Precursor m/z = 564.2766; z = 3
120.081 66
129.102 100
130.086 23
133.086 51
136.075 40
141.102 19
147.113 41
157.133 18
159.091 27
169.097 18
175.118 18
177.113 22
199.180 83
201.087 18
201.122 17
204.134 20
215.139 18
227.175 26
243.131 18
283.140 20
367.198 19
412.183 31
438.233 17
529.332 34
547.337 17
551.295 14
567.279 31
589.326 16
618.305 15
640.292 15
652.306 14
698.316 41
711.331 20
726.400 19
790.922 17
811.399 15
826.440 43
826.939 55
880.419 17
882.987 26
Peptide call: FNKDFVEIMEAYGK (prob. 99%)
Calculated mass: 1689.8072 Da
Error: +0.4 ppm
Neutral mass: 1689.808 Da
Annotation:
  147.11 y1
  204.13 y2
  367.20 y3
  438.23 y4
  567.28 y5
  698.32 y6
  811.40 y7
  652.31 b5
  880.42 b7
  129.10 y1-H2O
  130.09 y1-NH3
  120.08 Imm-F
  136.08 Imm-Y

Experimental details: The sample was taken from Nasonia vitripennis. The peptides result from digestion with trypsin. Instrument of acquisition: Q Exactive HF.